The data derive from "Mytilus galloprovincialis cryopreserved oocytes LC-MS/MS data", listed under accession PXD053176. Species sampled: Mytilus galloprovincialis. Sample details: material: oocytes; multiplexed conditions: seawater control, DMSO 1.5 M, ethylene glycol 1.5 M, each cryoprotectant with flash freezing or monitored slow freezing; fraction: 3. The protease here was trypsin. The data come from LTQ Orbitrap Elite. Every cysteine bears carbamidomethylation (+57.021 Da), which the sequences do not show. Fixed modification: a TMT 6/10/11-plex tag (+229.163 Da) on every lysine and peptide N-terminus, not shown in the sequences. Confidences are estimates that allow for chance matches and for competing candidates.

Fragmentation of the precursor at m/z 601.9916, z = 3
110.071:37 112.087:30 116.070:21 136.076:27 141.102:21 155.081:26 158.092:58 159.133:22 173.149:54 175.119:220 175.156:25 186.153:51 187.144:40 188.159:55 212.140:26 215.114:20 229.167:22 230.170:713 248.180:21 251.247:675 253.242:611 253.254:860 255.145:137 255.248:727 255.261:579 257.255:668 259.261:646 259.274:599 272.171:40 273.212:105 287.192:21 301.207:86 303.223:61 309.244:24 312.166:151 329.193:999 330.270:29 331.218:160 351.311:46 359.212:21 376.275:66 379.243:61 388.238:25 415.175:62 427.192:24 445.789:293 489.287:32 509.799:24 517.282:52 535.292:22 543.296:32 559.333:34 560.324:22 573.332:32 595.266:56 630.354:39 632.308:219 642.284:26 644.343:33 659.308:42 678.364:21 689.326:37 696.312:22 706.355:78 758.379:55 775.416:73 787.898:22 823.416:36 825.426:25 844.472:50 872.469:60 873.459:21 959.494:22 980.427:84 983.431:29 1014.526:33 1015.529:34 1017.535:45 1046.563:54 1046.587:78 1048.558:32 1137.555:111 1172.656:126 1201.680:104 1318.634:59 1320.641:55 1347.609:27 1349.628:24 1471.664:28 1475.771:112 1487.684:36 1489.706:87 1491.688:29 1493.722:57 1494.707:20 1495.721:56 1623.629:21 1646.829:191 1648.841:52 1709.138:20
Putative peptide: ASEDGKVNTDGPR 99%
Mods: only the fixed ones
Backbone bonds with an ion: 11 of 12
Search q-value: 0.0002
Protein match: Synaptosomal-associated protein (MGAL_10B074898, A0A8B6G963)
Taxon: Mytilus galloprovincialis
Observed mass: 1802.953 Da
Explained peaks: 112.09 -> imm R-NH3 | 158.09 -> y(1)-NH3 | 175.12 -> y(1) | 230.17 -> whole tag | 255.15 -> y(2)-NH3 | 272.17 -> y(2) | 273.21 -> a(1) | 301.21 -> b(1) | 312.17 -> y(3)-NH3 | 329.19 -> y(3) | 388.24 -> b(2) | 427.19 -> y(4)-NH3 | 489.29 -> a(3) | 517.28 -> b(3) | 573.33 -> b(7)^2 | 630.35 -> b(8)^2 | 632.31 -> b(4) | 642.28 -> y(6)-NH3 | 644.34 -> y(10)^2 | 659.31 -> y(6) | 689.33 -> b(5) | 758.38 -> y(7) | 1046.59 -> b(6) | 1172.66 -> y(9) | 1475.77 -> b(10)